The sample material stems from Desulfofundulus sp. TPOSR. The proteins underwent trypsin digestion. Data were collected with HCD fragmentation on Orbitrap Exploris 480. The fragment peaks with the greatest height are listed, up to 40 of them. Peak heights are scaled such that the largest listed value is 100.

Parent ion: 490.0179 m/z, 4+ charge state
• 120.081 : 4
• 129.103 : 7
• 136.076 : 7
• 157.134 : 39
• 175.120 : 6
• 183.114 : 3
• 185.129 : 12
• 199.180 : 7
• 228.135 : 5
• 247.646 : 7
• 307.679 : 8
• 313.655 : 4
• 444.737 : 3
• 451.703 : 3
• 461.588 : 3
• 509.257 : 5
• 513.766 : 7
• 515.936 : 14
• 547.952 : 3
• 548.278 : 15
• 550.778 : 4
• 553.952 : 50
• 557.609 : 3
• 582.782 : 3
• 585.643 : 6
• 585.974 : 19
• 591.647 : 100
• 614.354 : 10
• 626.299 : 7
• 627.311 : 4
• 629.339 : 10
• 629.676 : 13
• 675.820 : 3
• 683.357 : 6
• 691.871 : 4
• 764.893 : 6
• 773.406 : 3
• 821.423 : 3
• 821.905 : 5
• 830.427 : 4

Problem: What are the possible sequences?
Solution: ALLNYLKDRNFDRYR
Posterior probability: 99%
Alternatives: -

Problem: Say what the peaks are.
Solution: y1 = 175.120; y3++ = 247.646; y7++ = 513.766; y10++ = 691.871; y10+++ = 461.588; y11++ = 773.406; y11+++ = 515.936; y12++ = 830.427; y12+++ = 553.952; y13+++ = 591.647; y14+++ = 629.339; b2 = 185.129; y10-NH3++ = 683.357; y11-NH3++ = 764.893; y12-H2O++ = 821.423; y12-NH3++ = 821.905; a2 = 157.134; int. LN = 228.135; F immonium = 120.081; Y immonium = 136.076; y14+++ 13C = 629.676

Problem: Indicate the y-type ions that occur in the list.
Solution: y1, y3, y7, y10, y11, y12, y13 and y14.

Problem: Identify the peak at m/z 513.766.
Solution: Peak at m/z 513.766, assigned y7++: the last 7 residues (RNFDRYR), charge 2+.